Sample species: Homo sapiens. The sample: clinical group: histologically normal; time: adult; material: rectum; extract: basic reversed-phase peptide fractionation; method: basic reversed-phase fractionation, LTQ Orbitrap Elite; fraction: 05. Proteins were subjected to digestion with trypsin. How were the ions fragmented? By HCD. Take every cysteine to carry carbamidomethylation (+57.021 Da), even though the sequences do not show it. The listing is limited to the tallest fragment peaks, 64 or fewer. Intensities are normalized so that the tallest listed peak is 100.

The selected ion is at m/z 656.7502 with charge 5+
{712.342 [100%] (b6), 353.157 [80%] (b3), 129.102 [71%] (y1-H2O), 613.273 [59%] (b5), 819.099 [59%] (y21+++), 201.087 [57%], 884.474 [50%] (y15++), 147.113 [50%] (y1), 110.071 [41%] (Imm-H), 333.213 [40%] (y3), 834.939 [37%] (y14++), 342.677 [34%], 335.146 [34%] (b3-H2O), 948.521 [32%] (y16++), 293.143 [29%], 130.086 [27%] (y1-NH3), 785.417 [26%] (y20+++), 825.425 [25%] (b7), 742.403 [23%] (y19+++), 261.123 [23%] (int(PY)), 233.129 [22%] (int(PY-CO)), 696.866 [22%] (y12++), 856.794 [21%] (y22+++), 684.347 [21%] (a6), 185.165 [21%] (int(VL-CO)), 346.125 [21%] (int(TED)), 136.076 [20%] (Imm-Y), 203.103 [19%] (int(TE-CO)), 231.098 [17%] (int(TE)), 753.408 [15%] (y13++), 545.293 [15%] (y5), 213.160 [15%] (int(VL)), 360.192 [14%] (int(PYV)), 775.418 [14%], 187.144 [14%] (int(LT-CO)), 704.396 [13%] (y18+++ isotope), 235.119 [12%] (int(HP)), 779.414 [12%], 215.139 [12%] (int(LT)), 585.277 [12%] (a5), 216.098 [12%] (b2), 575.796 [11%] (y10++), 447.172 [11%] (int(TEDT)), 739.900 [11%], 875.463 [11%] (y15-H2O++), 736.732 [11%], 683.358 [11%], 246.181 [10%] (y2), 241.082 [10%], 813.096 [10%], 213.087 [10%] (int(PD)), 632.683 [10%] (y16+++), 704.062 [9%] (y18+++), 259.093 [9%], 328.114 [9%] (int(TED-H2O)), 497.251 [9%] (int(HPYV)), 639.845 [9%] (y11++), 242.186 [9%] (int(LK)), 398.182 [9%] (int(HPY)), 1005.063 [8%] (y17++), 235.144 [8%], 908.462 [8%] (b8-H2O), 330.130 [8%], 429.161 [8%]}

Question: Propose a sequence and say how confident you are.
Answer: SQHPYVLTEDTLKVYLNKFRQSSPDSVK
How sure: firm, 99%
Other candidates: none in contention

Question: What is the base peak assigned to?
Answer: Assignment for m/z 712.342: b6, i.e. the first 6 residues (SQHPYV), charge 1+.

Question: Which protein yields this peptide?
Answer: Collagen alpha-3(VI) chain (COL6A3, P12111), residues 1919 to 1946.

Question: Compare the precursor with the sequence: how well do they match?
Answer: The calculated value is m/z 656.7460, and the resulting error is +6.4 ppm.

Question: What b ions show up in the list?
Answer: b2, b3, b5, b6 and b7.